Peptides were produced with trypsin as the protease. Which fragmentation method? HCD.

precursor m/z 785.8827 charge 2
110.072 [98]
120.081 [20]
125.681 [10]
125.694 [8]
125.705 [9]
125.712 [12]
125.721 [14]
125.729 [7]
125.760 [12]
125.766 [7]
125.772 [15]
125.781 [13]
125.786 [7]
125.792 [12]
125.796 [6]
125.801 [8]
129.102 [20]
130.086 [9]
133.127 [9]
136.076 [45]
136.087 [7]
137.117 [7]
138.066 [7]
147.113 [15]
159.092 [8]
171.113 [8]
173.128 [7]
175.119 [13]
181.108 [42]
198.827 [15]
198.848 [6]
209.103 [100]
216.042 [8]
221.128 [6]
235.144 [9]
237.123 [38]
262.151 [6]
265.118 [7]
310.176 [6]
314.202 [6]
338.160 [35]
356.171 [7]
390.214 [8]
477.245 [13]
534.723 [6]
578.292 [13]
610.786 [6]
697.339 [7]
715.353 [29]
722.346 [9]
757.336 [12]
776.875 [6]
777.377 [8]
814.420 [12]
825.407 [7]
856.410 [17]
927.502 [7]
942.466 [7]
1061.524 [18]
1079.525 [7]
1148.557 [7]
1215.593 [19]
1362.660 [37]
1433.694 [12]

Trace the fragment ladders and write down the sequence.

The uncharged mass of the precursor at m/z 785.8827 (2+) is 1569.751 Da.

The y series is read from the C-terminus and starts from water plus a proton (19.018):
y1 147.113: +128.095 = K
y3 390.214: +243.101 = maybe D + Q, or E + N, or G + W; order not shown
y4 477.245: +87.031 = S
y5 578.292: +101.047 = T
y6 715.353: +137.061 = H
y7 814.420: +99.067 = V
y8 927.502: +113.082 = L/I
y? 1215.593: +288.091 = maybe C(+57.02) + Q; order not shown
y? 1362.660: +147.067 = F
y? 1433.694: +71.034 = A
MH+ minus the last y ion: 137.06 = H

The b series goes from the N-terminus, and its starting value is a proton (1.007):
b2 209.103: +208.096 = maybe A + H; order not shown
b3 356.171: +147.068 = F
b? 856.410: +500.239 = a stretch of undetermined residues

Together the steps give HAF[288.091 Da]LVHTS[243.101 Da]K, with each open stretch written as its mass. Mass does not tell L from I, so L stands for either.

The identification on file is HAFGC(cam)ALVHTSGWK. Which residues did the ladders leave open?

GC(cam)A accounts for the 288.091 gap (calc. 288.089).
GW accounts for the 243.101 gap (calc. 243.101).
The peptide's calculated mass is 1569.751 Da.

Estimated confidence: 99%
Identified fragments:
147.113	y1
390.214	y3
477.245	y4
578.292	y5
715.353	y6
814.420	y7
927.502	y8
1215.593	y11
1362.660	y12
1433.694	y13
209.103	b2
356.171	b3
856.410	b8
129.102	y1-H2O
130.086	y1-NH3
697.339	y6-H2O
338.160	b3-H2O
610.786	b12-H2O 2+
181.108	a2
776.875	precursor-H2O 2+
110.072	imm H
120.081	imm F
159.092	imm W
777.377	precursor-H2O 2+ isotope